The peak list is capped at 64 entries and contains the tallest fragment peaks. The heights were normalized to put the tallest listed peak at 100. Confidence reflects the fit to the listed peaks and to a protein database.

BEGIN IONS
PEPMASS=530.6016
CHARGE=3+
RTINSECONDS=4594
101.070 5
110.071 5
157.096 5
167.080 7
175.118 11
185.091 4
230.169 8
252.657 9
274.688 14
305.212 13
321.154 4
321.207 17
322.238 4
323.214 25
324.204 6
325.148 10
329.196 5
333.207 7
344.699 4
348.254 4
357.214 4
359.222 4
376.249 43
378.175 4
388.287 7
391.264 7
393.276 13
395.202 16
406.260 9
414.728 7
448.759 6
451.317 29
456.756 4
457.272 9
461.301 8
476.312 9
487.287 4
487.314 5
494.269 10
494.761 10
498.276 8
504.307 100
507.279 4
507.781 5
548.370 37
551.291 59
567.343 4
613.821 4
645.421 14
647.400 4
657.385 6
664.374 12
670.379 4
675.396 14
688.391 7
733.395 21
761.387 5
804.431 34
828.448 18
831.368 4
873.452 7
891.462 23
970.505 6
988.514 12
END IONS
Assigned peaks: 175.118 (y1 +R) | 395.202 (y3 +GY) | 494.269 (y4 +V) | 551.291 (y5 +G) | 664.374 (y6 +L) | 831.368 (y7 +S[Phospho]) | 376.249 (b1 +[TMTpro]-A) | 504.307 (b2 +Q) | 688.391 (b4 +PS) | 321.154 (y2-NH3) | 378.175 (y3-NH3) | 733.395 (y7-H3PO4) | 804.431 (y8-H3PO4) | 891.462 (y9-H3PO4) | 988.514 (y10-H3PO4) | 494.761 (y10-H3PO4++) | 670.379 (b4-H2O) | 828.448 (b6-H3PO4) | 348.254 (a1) | 476.312 (a2) | 157.096 (int. GV) | 167.080 (int. PS-H2O) | 185.091 (int. PS) | 101.070 (imm. Q) | 305.212 (whole tag)
Putative peptide: [TMTpro]-AQPSAS[Phospho]LGVGYR
Est. probability: 99%
Modifications: a TMTpro tag on the N-terminus and phosphorylation on S6; Calculated monoisotopic mass: 1588.7935 Da; Backbone bonds with an ion: 9 of 11

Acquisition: Recorded for this sample: fraction: 7. Digestion: trypsin. Fragmentation: HCD.